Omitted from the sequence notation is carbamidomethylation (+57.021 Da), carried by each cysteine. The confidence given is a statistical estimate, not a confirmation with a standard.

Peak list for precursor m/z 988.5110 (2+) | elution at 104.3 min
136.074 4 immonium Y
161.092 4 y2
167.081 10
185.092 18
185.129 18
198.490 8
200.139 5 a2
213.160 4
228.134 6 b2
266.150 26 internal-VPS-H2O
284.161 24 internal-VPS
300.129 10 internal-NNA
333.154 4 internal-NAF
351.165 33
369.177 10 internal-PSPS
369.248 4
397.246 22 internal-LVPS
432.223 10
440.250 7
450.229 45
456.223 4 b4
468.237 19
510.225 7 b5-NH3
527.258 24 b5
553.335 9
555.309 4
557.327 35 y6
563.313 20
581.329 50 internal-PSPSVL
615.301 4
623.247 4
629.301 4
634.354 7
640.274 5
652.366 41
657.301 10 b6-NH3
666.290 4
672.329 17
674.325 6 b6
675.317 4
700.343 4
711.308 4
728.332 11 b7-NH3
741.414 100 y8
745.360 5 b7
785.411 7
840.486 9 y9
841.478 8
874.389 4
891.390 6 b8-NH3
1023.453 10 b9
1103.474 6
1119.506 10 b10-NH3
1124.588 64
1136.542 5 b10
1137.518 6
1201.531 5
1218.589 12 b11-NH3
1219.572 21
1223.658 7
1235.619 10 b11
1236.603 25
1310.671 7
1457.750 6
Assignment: NLNNAFAYDLVPSPSVLAA
Confidence in the match: almost certain, 99%
Modified residues: none
Monoisotopic mass: 1975.0051 Da
Precursor error: +1.2 ppm
Bonds covered: 10 of 18
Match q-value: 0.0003
Precursor neutral mass: 1975.007 Da
Peptide ends: one end was not made by the enzyme

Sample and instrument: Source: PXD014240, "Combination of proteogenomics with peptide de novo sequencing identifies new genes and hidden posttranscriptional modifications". Taxon: Sordaria macrospora. Sample details: strain: R19027 (wild type); genotype: wild type; genome: PRJNA391581; material: mycelium; time: 7 days; medium: BMM liquid medium; method: trypsin digestion, pH 8. For digestion, trypsin was used.